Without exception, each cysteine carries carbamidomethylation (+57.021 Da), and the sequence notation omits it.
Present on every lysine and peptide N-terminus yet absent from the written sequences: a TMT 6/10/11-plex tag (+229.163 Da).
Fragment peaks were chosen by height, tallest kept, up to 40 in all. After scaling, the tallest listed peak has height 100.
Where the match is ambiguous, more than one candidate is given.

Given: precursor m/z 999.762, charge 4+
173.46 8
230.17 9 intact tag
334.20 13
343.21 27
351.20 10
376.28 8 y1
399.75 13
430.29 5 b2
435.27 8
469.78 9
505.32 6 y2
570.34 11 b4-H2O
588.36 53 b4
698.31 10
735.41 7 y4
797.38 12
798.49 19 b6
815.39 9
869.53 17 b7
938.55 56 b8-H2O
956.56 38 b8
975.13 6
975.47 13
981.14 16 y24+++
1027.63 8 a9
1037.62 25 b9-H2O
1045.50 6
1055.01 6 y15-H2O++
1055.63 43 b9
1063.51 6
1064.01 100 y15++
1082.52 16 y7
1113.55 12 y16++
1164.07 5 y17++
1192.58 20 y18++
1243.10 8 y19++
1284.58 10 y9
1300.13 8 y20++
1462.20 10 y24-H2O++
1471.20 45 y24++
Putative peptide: TVGTPIASVPGSTNTGTVPGSEKDSDSMETEEK, secure
Backbone bonds with an ion: 17 of 32 | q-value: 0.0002 | Organism: Homo sapiens | Observed mass: 3995.019 Da

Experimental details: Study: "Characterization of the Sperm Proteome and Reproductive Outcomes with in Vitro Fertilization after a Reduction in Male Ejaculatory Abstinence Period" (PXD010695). Source organism: Homo sapiens. Experimental condition: material: sperm from semen; clinical group: normal. Digestion enzyme: trypsin. The measurements used Orbitrap Fusion as the mass spectrometer and HCD for fragmentation.